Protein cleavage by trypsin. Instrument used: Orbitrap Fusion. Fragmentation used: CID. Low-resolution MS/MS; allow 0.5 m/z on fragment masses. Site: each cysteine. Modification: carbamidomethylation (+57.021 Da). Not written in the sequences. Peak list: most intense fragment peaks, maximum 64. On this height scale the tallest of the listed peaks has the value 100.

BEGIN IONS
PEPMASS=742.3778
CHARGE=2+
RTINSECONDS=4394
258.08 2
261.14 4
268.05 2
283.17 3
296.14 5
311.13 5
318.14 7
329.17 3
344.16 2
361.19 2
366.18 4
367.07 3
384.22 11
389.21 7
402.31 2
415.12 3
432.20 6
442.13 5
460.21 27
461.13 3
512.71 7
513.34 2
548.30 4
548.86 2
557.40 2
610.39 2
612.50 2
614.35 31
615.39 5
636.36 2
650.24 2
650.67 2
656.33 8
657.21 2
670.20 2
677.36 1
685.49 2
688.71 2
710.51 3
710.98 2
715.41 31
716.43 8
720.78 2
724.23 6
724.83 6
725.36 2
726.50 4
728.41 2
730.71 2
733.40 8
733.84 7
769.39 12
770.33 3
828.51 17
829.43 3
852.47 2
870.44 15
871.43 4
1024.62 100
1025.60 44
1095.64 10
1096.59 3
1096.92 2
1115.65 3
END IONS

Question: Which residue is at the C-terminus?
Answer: Arginine, R.

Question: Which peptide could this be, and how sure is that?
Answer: MEGAAPVLTPDNLR
Certainty: 99%

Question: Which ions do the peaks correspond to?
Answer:
- b(2), 261.14
- b(3), 318.14
- a(4), 361.19
- y(3)-H2O, 384.22
- b(4), 389.21
- y(3), 402.31
- a(5), 432.20
- b(5)-H2O, 442.13
- b(5), 460.21
- b(5) isotope, 461.13
- y(10)++, 548.30
- y(12)++, 612.50
- y(5), 614.35
- y(5) isotope, 615.39
- b(7), 656.33
- b(7) isotope, 657.21
- y(6), 715.41
- y(6) isotope, 716.43
- prec-H2O++, 733.40
- b(8), 769.39
- b(8) isotope, 770.33
- y(7), 828.51
- y(7) isotope, 829.43
- b(9)-H2O, 852.47
- b(9), 870.44
- b(9) isotope, 871.43
- y(9), 1024.62
- y(9) isotope, 1025.60
- y(10), 1095.64
- y(10) isotope, 1096.59

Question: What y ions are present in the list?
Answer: y3, y5, y6, y7, y9, y10 and y12.

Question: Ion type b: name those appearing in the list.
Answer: b2, b3, b4, b5, b7, b8 and b9.